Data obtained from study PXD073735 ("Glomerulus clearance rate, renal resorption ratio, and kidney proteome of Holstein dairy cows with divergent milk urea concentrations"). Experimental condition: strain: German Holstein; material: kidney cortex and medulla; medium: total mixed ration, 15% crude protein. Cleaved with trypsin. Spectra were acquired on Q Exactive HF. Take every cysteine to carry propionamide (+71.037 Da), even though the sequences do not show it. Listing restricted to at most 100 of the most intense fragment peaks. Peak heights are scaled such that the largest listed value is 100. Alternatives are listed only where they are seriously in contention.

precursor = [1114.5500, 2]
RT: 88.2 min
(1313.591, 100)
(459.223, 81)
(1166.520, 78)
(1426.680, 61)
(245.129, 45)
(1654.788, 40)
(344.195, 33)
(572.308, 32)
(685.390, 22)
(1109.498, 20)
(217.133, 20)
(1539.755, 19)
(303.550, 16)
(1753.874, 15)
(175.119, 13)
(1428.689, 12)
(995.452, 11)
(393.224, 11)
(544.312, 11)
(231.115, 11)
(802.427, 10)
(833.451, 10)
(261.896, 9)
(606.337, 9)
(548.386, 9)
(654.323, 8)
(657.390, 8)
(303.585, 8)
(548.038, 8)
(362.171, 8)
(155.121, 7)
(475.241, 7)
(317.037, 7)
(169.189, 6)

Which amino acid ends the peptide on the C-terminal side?
Arginine, written R.

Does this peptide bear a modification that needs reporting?
Nope.

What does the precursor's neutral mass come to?
Mass (neutral) 2227.085 Da, computed as (m/z − 1.00728) × 2.

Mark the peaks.
175.12: y1, 393.22: y3, 606.34: y6, 995.45: y9, 1109.50: y10, 1166.52: y11, 1313.59: y12, 1426.68: y13, 1539.76: y14, 1654.79: y15, 1753.87: y16, 231.12: b2, 475.24: b4, 802.43: b7, 217.13: internal-PF-CO, 245.13: internal-PF, 344.20: internal-PFV, 362.17: internal-FVD, 459.22: internal-PFVD, 572.31: internal-PFVDI, 685.39: internal-PFVDIL

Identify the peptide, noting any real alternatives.
VMPFVDILFGNEMEAAAFAR [0.99]

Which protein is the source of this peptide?
Adenosine kinase (ADK, A0AAA9TAD8), residues 230 to 249.

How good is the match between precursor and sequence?
The theoretical m/z is 1114.5476, which gives an error of +2.2 ppm.

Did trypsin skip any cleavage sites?
No missed sites.